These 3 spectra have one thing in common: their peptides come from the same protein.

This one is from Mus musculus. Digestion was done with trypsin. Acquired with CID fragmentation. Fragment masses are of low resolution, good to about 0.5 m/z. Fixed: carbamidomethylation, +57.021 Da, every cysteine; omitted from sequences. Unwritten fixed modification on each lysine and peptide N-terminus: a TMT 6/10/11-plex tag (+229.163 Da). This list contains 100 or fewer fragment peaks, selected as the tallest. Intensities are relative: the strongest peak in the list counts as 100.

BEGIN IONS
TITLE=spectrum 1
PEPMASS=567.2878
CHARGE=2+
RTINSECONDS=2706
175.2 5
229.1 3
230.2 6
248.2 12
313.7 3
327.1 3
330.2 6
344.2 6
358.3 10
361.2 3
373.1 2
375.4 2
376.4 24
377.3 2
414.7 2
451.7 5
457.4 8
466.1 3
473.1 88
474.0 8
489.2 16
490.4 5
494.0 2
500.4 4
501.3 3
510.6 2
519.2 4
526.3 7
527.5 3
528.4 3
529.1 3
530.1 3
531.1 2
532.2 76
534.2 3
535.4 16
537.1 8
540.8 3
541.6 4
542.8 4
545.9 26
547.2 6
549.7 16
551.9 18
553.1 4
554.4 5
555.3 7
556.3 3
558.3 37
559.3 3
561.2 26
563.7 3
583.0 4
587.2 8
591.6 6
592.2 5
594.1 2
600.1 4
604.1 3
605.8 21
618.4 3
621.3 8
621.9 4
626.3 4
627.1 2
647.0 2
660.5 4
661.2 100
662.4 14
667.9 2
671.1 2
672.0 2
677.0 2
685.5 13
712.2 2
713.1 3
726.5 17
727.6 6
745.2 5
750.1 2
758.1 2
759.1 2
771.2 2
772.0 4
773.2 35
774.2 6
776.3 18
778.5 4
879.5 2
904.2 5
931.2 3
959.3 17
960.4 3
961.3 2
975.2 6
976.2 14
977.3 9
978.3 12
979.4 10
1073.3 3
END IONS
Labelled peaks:
| m/z | ion |
|---|---|
| 330.2 | a1 |
| 358.3 | b1 |
| 361.2 | y2 |
| 473.1 | b2 |
| 474.0 | b2 13C |
| 547.2 | y3 |
| 558.3 | precursor-H2O 2+ |
| 587.2 | b4 |
| 604.1 | y4 |
| 661.2 | y5 |
| 773.2 | b5 |
| 774.2 | b5 13C |
| 776.3 | y6 |
| 959.3 | b6 |
| 960.4 | b6 13C |
Match: QDGGWWR, high, 95%

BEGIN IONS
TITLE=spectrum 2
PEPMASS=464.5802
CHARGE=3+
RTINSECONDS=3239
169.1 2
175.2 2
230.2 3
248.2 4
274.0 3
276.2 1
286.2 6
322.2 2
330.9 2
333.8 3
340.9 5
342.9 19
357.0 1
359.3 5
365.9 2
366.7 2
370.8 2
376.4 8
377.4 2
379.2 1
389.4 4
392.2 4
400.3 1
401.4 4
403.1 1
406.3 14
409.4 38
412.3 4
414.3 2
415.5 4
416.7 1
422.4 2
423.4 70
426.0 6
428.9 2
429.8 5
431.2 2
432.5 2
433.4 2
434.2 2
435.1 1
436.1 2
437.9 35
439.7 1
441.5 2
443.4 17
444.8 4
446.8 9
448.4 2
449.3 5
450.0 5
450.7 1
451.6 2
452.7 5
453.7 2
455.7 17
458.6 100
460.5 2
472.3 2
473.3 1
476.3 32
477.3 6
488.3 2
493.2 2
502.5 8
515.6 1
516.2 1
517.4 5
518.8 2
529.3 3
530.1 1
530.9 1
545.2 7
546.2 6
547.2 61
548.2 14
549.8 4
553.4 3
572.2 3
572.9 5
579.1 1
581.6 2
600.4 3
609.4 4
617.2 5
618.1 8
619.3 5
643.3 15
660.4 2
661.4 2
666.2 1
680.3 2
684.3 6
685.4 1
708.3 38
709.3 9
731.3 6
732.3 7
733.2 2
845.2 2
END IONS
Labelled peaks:
| m/z | ion |
|---|---|
| 342.9 | y6 2+ |
| 359.3 | b1 |
| 423.4 | b4 2+ |
| 476.3 | y4 |
| 477.3 | y4 13C |
| 502.5 | b6 2+ |
| 545.2 | b2 |
| 547.2 | y5 |
| 548.2 | y5 13C |
| 684.3 | y6 |
| 685.4 | y6 13C |
| 708.3 | b3 |
| 709.3 | b3 13C |
Match: EWYHASLTR, very high, 99%

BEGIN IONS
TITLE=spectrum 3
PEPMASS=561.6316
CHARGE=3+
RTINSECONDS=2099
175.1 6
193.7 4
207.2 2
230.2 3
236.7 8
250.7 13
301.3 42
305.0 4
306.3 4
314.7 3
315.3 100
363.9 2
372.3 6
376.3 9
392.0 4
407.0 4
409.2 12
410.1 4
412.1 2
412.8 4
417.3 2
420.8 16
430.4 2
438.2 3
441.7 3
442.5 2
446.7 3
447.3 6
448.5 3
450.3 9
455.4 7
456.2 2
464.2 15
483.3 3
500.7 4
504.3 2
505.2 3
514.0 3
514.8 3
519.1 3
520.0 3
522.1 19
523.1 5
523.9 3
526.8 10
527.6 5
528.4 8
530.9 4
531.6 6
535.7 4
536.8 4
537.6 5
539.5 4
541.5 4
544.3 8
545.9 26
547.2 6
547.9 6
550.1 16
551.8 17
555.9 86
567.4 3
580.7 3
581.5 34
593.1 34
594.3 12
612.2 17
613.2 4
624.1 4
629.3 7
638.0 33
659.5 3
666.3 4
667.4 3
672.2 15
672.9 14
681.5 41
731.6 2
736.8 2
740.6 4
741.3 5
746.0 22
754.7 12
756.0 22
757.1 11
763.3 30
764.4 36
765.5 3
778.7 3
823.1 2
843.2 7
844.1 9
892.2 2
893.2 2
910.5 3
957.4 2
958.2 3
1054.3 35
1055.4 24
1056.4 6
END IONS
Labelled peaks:
| m/z | ion |
|---|---|
| 250.7 | b2 2+ |
| 315.3 | b3 2+ |
| 409.2 | y3 |
| 410.1 | y3 13C |
| 420.8 | b5 2+ |
| 464.2 | b6 2+ |
| 522.1 | y4 |
| 523.1 | y4 13C |
| 545.9 | b7 2+ |
| 555.9 | precursor-H2O 3+ |
| 581.5 | b8 2+ |
| 593.1 | y5 |
| 594.3 | y5 13C |
| 612.2 | b3-NH3 |
| 613.2 | b3-NH3 13C |
| 638.0 | b9 2+ |
| 672.2 | b10-H2O 2+ |
| 681.5 | b10 2+ |
| 754.7 | b11 2+ |
| 756.0 | y6 |
| 757.1 | y6 13C |
| 843.2 | y7 |
| 957.4 | y8 |
| 1054.3 | y9 |
| 1055.4 | y9 13C |
Match: RNEPNSYAISFR, very high, 99%

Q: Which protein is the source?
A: 1-phosphatidylinositol 4,5-bisphosphate phosphodiesterase gamma-1 (Plcg1, Q62077).

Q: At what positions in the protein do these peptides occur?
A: EWYHASLTR (667-675), RNEPNSYAISFR (696-707), QDGGWWR (824-830).

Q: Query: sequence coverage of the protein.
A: Of 1302 residues, they cover 28 (2%).